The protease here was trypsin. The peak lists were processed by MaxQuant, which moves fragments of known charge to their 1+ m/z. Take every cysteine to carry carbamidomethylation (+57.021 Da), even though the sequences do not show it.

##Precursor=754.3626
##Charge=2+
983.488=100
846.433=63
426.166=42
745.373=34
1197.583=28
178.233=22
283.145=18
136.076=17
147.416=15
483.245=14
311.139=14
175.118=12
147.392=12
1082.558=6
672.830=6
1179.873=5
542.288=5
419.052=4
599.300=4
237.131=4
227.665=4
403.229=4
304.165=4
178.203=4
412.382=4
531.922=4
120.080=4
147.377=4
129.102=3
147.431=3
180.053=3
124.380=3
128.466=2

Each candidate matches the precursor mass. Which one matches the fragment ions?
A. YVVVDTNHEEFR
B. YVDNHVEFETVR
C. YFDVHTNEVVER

Pick C, YFDVHTNEVVER.

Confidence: firm
What each peak is:
  120.080 Imm-F
  136.076 Imm-Y
  175.118 y1
  283.145 a2
  304.165 y2
  311.139 b2
  403.229 y3
  426.166 b3
  483.245 y8-H2O²⁺
  599.300 y10²⁺
  672.830 y11²⁺
  846.433 y7
  983.488 y8
  1082.558 y9
  1197.583 y10